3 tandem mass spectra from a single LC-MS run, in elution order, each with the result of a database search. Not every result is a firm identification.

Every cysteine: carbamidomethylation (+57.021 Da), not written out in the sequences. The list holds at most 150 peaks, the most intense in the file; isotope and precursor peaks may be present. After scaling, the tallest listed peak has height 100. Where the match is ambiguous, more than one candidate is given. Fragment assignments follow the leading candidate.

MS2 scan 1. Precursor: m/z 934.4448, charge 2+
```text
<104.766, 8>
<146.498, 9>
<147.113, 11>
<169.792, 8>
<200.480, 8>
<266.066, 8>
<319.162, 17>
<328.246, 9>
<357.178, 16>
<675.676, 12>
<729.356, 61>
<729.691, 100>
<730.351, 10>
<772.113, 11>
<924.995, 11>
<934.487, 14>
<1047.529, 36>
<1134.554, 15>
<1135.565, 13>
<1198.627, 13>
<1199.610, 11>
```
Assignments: 147.113 y1, 319.162 y3, 1047.529 y11, 1134.554 y12, 357.178 b3, 1135.565 y12 iso1
Putative peptide: DIQM[Oxidation]TQSPSSLSASVGDK picked at isotope +1 [high, 90%]
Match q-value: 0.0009; Neutral mass: 1866.875 Da (M+1 peak); Order taken from the database: D1-Q3, M4-Q6, P8-V15, G16-D17

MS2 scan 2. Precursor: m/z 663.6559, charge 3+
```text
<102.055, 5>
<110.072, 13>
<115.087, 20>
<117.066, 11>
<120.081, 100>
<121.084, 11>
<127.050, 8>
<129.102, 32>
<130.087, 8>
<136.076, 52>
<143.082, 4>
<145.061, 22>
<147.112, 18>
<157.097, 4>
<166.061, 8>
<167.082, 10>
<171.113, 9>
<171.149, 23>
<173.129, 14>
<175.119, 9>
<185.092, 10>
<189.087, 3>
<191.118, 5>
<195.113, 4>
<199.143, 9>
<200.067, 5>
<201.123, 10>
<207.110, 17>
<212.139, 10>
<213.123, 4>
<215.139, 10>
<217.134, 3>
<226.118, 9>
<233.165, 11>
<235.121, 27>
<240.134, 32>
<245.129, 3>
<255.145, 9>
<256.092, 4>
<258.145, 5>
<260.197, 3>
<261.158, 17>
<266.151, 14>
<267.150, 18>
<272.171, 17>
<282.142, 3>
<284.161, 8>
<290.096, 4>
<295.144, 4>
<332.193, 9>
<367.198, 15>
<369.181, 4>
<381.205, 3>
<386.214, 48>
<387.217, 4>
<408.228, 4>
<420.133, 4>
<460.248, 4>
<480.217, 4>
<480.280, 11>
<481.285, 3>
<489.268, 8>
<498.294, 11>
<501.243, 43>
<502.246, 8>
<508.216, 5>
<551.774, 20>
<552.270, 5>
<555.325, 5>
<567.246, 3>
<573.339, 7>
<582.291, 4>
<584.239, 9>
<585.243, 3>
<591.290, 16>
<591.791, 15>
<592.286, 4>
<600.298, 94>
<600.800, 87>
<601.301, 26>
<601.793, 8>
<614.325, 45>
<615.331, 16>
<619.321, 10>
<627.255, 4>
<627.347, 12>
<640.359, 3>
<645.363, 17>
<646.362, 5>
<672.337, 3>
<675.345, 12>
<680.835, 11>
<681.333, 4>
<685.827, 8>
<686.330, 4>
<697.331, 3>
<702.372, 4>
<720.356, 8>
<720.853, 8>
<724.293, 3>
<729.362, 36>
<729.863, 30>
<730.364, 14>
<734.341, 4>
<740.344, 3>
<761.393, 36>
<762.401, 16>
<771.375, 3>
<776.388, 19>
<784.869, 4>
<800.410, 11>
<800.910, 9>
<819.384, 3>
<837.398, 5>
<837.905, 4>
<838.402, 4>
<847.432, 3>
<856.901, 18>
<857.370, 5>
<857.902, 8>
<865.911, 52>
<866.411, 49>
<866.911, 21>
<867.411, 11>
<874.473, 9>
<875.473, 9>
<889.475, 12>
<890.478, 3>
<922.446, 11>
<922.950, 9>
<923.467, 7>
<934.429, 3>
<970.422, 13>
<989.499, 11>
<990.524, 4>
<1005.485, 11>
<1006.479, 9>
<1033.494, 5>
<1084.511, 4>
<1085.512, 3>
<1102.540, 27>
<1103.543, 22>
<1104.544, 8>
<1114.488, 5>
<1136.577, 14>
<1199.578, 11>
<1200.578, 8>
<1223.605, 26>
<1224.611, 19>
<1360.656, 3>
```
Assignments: 175.119 y1, 272.171 y2, 386.214 y3, 501.243 y4, 614.325 y5, 761.393 y6, 874.473 y7, 989.499 y8, 1136.577 y9, 1223.605 y10, 1360.656 y11, 680.835 y11(2+), 729.362 y12(2+), 837.398 y14(2+), 865.911 y15(2+), 922.446 y16(2+), 145.061 b2, 258.145 b3, 1114.488 b11, 255.145 y2-NH3, 720.356 y12-H2O(2+), 856.901 y15-H2O(2+), 127.050 b2-H2O, 240.134 b3-H2O, 117.066 a2, 171.113 internal LG, 173.129 internal SL-CO, 201.123 internal SL, 233.165 internal IF-CO, 235.121 internal PH, 261.158 internal IF, 489.268 internal DIFL, 697.331 internal PHSFDI, 102.055 imm(E), 110.072 imm(H), 120.081 imm(F), 121.084 imm(F) iso1, 387.217 y3 iso1, 502.246 y4 iso1, 615.331 y5 iso1, 681.333 y11(2+) iso1, 720.853 y12-H2O(2+) iso1, 729.863 y12(2+) iso1, 730.364 y12(2+) iso2, 762.401 y6 iso1, 837.905 y14(2+) iso1, 838.402 y14(2+) iso2, 866.411 y15(2+) iso1, 866.911 y15(2+) iso2, 867.411 y15(2+) iso3, 875.473 y7 iso1, 922.950 y16(2+) iso1, 1224.611 y10 iso1
Putative peptide: GSLGSEPHSFDIFLDNPR picked at isotope +1 [very high, 99%]
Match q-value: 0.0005; Protein's organism: Macaca mulatta; Neutral mass: 1987.946 Da (M+1 peak); Order taken from the database: G1-S2, S5-E6

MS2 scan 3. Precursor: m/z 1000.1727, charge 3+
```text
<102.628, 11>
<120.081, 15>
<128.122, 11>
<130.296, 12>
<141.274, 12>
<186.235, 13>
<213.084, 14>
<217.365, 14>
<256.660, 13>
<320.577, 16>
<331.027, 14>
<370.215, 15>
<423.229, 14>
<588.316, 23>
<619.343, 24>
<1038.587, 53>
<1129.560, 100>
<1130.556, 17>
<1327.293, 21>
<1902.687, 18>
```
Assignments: 588.316 y5, 1129.560 y10, 619.343 b5, 120.081 imm(F), 1130.556 y10 iso1
Putative peptide: KDVYLPSSIFQDDFVIPDISEPGTWK picked at isotope +2 [low, 60%]
Neutral mass: 2997.496 Da (M+2 peak)

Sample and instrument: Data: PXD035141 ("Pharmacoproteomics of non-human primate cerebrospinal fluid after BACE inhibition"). The sample was sourced from Macaca mulatta. Pharmacoproteomics of rhesus macaque cerebrospinal fluid after a single oral dose of the BACE inhibitor MBI-4 or vehicle, to find in vivo BACE1 substrates. CSF was sampled before dosing and at 12 and 24 h after dosing, with three animals per dose level. The sample: material: cerebrospinal fluid. The protease used was trypsin. The spectra come from Q Exactive, and fragmentation was by HCD.